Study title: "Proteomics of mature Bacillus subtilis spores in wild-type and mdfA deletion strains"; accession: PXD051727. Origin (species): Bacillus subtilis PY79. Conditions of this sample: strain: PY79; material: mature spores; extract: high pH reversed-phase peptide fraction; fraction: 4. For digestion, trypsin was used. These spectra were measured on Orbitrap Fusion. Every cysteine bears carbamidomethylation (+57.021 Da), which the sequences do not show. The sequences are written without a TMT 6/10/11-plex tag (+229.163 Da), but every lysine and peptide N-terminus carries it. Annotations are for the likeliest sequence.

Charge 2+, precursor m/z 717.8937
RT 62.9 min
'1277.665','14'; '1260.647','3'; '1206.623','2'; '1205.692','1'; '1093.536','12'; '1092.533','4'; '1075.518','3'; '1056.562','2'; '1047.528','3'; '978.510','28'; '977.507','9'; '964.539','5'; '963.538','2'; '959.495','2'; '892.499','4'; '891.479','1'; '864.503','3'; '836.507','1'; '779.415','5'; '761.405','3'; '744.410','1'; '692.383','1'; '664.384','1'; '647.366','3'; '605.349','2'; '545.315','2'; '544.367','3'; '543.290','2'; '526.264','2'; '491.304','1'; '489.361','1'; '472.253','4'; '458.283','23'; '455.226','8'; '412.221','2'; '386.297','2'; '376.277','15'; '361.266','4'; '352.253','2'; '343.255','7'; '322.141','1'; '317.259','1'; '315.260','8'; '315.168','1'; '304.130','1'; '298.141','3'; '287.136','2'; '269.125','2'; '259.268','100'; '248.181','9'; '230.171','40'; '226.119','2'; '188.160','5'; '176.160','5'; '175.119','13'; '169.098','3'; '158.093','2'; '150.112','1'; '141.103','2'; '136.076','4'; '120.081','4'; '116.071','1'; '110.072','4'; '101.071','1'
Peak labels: 120.081 imm F, 158.093 y1-NH3, 175.119 y1, 230.171 tag ion, 287.136 y2-NH3, 298.141 internal PAE, 304.130 internal SFS-H2O, 315.260 a1, 322.141 internal SFS, 343.255 b1, 455.226 y4-NH3, 458.283 b2, 472.253 y4, 526.264 y5-NH3, 543.290 y5, 545.315 b3, 664.384 a4, 692.383 b4, 761.405 b5-H2O, 779.415 b5, 864.503 a6, 892.499 b6, 959.495 y9-H2O, 963.538 b7, 977.507 y9, 1075.518 y10-NH3, 1092.533 y10
Best candidate: LN[Deamidated]SFSLAPAER
Estimated probability: 50%
Could also be: LN[Deamidated]SFSIAPAER (confidence 50%)
These differ only by I and L, which have the same mass.